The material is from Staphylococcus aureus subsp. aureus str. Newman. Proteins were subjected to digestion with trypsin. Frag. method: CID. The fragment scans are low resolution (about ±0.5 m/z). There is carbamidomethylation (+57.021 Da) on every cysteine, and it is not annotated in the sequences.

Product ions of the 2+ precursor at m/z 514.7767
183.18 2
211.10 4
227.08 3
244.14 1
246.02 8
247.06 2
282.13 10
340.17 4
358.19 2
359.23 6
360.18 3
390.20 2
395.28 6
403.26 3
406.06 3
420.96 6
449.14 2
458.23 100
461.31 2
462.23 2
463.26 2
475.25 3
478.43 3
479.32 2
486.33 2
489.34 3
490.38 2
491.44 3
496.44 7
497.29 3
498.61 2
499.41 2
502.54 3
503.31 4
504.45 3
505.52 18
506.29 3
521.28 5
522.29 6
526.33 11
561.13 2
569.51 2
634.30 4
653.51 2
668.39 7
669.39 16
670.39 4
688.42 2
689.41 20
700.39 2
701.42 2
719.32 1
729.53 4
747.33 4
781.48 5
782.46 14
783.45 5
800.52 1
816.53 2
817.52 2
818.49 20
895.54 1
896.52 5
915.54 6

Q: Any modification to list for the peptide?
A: Yes - a heavy SILAC label on R8.

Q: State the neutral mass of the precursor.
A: It is 1027.539 Da, since (m/z − 1.00728) × 2 gives that value.

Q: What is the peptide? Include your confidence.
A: LPEYMIPR(+10)
Confidence: 99%

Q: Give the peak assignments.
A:
282.13  y2 +PR(+10)
395.28  y3 +I
526.33  y4 +M
689.41  y5 +Y
818.49  y6 +E
915.54  y7 +P
458.23  y7++
211.10  b2 +LP
340.17  b3 +E
503.31  b4 +Y
634.30  b5 +M
747.33  b6 +I
183.18  a2
475.25  a4
505.52  precursor-H2O++

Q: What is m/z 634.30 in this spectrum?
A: The m/z 634.30 peak is b5, meaning the first 5 residues (LPEYM), charge 1+.

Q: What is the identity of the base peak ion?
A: m/z 458.23 is identified as y7++, representing the last 7 residues (PEYMIPR), charge 2+.

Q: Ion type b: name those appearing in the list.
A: b2, b3, b4, b5 and b6.